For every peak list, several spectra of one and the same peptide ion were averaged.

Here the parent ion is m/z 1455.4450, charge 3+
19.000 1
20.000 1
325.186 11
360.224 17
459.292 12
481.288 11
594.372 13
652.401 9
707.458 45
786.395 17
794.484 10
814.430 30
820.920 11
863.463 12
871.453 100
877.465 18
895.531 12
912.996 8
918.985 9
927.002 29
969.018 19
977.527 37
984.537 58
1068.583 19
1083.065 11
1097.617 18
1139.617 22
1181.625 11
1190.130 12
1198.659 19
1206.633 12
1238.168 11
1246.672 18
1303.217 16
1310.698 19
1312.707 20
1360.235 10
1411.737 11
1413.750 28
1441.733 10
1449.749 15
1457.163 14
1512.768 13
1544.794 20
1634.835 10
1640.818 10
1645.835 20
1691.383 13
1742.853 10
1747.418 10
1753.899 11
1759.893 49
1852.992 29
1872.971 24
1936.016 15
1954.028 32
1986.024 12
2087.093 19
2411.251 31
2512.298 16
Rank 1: AGRPVLISTGDKDMAQLVTPNITLINTMTNTILGPEEVVNK
Match probability: 99%
Chemical formula: C189H323N51O62S2 | Bonds covered: 28 of 40 | Protein: DNA polymerase I (polA, P00582) | Protein positions: 128-168 | Order not shown by the fragments: A1-V5, G10-D13, P20-N21, P35-E37, V39-K41
Labelled peaks: 325.186 internal PNI | 360.224 y3 | 459.292 y4 | 481.288 b5 | 594.372 b6 | 652.401 internal PNITLI | 707.458 b7 | 794.484 b8 | 814.430 y7 | 820.920 b16(2+) | 871.453 y8 | 877.465 b17(2+) | 895.531 b9 | 927.002 b18(2+) | 969.018 b19-NH3(2+) | 977.527 b19(2+) | 984.537 y9 | 1083.065 b21(2+) | 1097.617 y10 | 1139.617 b22(2+) | 1181.625 y11-NH3 | 1190.130 b23(2+) | 1198.659 y11 | 1238.168 b24-NH3(2+) | 1246.672 b24(2+) | 1303.217 b25(2+) | 1310.698 b13 | 1312.707 y12 | 1360.235 b26(2+) | 1413.750 y13 | 1441.733 b14 | 1449.749 p-NH3(3+) | 1512.768 b15 | 1544.794 y14 | 1640.818 b16 | 1645.835 y15 | 1742.853 y16-NH3 | 1747.418 b33(2+) | 1753.899 b17 | 1759.893 y16 | 1852.992 b18 | 1872.971 y17 | 1936.016 b19-H2O | 1954.028 b19 | 1986.024 y18 | 2087.093 y19 | 2411.251 y22 | 2512.298 y23

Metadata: The specimen is from Escherichia coli. Fragmentation | HCD.